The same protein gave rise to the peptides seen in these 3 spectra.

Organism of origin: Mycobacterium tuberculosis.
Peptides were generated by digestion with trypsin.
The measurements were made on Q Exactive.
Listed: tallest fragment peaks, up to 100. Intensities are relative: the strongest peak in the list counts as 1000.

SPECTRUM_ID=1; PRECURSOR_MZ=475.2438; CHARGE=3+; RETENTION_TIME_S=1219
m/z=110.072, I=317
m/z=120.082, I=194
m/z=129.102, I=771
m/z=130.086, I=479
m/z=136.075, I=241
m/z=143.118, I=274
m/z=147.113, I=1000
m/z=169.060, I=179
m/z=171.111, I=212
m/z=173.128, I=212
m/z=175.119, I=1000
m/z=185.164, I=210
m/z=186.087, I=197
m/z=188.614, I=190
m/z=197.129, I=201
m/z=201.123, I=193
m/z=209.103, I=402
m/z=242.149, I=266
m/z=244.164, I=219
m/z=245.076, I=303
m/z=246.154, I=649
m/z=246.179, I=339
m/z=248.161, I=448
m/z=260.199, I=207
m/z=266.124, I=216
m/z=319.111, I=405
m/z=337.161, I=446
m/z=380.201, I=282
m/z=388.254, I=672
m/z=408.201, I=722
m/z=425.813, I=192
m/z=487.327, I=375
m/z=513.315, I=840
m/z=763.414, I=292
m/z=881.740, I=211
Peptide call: AHGAALGDDEVAAVK, 0.99
Fragment matches:
- 147.11: y1+
- 129.10: y1-H2O+
- 408.20: b5+
- 388.25: y4+
- 130.09: y1-NH3+
- 337.16: b4+
- 209.10: b2+
- 487.33: y5+
- 246.18: y2+
- 110.07: H immonium
- 380.20: a5+
- 242.15: internal ALG
- 244.16: y5++
- 266.12: b3+

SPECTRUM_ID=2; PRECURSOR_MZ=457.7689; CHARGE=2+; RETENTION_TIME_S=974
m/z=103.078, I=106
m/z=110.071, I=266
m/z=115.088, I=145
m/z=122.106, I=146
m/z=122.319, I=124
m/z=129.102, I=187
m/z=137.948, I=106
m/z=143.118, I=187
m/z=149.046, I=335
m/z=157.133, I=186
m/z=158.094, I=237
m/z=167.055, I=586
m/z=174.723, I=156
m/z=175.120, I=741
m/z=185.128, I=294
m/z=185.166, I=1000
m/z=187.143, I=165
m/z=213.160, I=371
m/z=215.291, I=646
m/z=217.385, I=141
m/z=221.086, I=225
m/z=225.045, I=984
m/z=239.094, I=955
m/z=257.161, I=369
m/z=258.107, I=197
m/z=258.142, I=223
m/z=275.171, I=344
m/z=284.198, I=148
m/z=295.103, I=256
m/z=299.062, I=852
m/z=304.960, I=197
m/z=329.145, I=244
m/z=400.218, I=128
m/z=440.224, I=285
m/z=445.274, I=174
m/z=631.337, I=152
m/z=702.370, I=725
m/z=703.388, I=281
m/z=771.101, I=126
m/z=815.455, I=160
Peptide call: VLAADAVQK, 0.99
Fragment matches:
- 185.17: a2+
- 702.37: y7+
- 213.16: b2+
- 257.16: y2-H2O+
- 275.17: y2+
- 329.15: internal AADA
- 258.14: y2-NH3+
- 258.11: internal AAD
- 129.10: y1-H2O+
- 445.27: y4+
- 815.46: y8+
- 631.34: y6+
- 284.20: b3+

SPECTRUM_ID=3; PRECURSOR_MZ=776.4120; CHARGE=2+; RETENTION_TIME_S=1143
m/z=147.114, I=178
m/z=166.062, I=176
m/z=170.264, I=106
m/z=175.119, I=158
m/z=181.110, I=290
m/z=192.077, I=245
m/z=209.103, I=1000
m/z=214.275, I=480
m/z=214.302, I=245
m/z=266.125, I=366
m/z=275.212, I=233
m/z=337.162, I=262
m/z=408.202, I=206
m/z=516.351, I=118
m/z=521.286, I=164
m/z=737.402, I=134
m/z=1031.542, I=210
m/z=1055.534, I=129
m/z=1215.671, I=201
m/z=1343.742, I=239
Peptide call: AHGAALGDDEVAAVKK, 0.99
Fragment matches:
- 209.10: b2+
- 266.13: b3+
- 181.11: a2+
- 337.16: b4+
- 1343.74: y14+
- 275.21: y2+
- 1031.54: y10+
- 408.20: b5+
- 1215.67: y12+
- 147.11: y1+
- 521.29: b6+
- 516.35: y5+

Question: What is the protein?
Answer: Transketolase (tkt, P9WG25).

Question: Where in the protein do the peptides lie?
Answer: VLAADAVQK (32-40), AHGAALGDDEVAAVK (282-296), AHGAALGDDEVAAVKK (282-297).

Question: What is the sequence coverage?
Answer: 25 of 700 residues (4%).